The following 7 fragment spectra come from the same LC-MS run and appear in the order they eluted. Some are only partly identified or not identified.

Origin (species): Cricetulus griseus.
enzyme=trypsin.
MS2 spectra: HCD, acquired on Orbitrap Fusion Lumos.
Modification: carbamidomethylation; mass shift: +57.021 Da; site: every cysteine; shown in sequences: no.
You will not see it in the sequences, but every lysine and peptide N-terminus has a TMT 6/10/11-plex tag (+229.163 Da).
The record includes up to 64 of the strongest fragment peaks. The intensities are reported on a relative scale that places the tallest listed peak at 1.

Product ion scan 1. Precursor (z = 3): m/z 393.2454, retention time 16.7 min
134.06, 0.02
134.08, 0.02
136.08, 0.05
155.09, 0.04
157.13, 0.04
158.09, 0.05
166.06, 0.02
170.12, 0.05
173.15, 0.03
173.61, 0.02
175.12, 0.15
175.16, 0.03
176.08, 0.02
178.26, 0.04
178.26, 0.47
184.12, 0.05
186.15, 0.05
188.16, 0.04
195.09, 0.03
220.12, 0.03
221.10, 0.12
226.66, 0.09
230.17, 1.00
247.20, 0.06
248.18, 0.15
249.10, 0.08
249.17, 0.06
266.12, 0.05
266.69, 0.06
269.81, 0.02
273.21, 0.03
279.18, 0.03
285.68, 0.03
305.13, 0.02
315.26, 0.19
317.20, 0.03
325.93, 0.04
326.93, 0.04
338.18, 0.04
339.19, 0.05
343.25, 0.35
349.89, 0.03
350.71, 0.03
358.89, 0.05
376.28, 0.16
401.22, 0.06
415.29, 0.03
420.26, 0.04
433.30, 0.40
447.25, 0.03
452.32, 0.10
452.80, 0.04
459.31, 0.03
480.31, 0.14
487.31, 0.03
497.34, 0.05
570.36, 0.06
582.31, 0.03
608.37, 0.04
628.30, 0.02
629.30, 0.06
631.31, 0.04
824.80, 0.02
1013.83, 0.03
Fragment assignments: no ion series assigned
Interpretation: unassigned
Neutral mass: 1176.714 Da

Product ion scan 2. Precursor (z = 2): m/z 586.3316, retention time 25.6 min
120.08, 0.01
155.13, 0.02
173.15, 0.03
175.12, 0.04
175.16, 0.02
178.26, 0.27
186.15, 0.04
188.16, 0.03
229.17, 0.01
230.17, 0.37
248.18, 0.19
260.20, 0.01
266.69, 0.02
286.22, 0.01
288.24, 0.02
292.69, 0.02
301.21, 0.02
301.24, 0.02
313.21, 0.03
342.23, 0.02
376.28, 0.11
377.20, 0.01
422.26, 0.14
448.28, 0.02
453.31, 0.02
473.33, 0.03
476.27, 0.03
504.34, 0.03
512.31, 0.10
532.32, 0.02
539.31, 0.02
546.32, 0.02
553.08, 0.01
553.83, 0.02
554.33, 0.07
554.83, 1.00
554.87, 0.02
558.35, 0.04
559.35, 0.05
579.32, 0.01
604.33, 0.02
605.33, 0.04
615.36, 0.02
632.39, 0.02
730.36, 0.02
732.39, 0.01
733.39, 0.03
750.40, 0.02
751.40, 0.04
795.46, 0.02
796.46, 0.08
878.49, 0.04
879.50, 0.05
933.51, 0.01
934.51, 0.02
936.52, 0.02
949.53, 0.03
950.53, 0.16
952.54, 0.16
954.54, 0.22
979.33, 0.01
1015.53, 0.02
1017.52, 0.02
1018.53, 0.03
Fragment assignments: no ion series assigned
Interpretation: none found
Neutral mass: 1170.649 Da

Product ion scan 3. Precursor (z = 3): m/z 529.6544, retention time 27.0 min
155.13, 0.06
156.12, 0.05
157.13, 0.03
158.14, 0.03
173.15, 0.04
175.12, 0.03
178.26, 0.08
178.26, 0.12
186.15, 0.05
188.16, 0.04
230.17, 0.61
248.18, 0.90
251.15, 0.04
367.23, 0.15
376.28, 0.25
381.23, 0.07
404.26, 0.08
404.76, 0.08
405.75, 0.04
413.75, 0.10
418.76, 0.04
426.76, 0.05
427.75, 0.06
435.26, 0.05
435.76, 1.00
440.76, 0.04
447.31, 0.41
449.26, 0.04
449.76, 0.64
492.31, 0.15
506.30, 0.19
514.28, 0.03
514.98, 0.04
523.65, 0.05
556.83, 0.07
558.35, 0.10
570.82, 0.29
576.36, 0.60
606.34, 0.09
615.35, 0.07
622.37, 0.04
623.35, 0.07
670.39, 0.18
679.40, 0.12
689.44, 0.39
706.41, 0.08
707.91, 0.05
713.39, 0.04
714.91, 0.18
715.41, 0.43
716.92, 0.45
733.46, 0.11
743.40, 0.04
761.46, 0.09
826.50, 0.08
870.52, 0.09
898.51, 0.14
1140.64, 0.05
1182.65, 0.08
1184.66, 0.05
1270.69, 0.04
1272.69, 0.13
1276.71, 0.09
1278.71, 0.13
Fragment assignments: no ion series assigned
Interpretation: not identified
Neutral mass: 1585.941 Da

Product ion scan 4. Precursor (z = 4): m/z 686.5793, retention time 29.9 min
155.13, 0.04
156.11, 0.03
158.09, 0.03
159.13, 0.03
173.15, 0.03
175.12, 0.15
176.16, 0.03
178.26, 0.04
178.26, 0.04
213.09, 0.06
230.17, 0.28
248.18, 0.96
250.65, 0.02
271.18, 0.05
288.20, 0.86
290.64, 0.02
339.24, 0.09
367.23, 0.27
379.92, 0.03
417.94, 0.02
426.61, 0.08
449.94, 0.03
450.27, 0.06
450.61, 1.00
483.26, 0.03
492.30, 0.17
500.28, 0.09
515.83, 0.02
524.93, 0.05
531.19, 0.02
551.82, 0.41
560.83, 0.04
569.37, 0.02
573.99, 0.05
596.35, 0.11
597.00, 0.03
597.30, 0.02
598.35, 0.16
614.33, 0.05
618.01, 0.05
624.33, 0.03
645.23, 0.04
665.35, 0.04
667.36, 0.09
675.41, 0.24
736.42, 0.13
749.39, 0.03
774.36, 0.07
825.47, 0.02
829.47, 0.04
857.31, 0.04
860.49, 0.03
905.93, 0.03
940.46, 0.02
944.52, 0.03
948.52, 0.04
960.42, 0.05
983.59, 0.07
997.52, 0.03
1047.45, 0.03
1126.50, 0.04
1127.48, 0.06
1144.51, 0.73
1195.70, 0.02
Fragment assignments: no ion series assigned
Interpretation: none found
Neutral mass: 2742.288 Da

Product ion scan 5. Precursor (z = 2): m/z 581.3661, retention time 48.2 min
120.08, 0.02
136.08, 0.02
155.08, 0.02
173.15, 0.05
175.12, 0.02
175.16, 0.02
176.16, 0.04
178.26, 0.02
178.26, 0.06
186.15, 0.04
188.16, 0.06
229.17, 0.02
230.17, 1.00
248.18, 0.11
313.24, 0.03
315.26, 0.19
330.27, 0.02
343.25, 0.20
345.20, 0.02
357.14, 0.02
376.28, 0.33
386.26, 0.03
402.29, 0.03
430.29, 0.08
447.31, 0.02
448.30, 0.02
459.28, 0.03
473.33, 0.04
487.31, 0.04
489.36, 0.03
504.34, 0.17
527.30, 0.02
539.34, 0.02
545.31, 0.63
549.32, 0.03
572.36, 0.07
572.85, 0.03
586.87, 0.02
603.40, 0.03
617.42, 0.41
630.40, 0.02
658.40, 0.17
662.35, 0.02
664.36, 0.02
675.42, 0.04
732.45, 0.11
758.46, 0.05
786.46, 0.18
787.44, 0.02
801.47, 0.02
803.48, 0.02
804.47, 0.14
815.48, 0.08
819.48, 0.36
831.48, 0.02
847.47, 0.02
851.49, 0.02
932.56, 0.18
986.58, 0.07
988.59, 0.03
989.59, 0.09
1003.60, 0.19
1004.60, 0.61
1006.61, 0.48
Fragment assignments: no ion series assigned
Interpretation: no reliable match
Neutral mass: 1160.718 Da

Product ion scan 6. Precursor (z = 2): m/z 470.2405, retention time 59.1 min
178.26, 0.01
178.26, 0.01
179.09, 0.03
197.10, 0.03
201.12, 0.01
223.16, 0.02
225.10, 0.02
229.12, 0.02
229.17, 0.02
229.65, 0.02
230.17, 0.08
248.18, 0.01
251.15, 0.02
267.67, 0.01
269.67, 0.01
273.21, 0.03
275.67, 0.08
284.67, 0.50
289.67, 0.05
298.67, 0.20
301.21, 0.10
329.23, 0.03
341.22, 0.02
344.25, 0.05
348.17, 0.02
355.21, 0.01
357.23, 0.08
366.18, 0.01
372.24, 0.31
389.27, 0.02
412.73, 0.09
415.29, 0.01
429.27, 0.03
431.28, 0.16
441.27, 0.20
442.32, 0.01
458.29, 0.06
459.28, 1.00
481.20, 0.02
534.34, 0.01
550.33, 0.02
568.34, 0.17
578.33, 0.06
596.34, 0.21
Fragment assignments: no ion series assigned
Interpretation: no peptide assigned
Neutral mass: 938.466 Da

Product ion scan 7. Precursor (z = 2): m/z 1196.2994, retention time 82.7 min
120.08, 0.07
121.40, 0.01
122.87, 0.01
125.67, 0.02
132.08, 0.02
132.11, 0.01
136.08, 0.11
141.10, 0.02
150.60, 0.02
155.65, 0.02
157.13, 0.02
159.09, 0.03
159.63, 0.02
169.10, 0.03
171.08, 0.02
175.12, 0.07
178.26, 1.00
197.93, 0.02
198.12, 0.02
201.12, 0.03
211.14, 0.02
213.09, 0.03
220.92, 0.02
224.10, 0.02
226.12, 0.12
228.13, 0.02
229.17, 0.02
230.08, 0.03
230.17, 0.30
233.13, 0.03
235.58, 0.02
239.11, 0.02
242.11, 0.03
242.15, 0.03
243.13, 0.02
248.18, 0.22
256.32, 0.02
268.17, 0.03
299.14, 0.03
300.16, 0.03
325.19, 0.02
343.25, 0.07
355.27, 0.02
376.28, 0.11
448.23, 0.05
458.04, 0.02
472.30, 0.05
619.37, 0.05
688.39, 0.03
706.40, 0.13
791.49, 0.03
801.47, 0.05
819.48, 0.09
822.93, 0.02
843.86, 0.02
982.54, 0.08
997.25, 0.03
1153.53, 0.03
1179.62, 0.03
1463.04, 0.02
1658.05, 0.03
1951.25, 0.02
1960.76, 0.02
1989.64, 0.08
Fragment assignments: no ion series assigned
Interpretation: not identified
Neutral mass: 2390.584 Da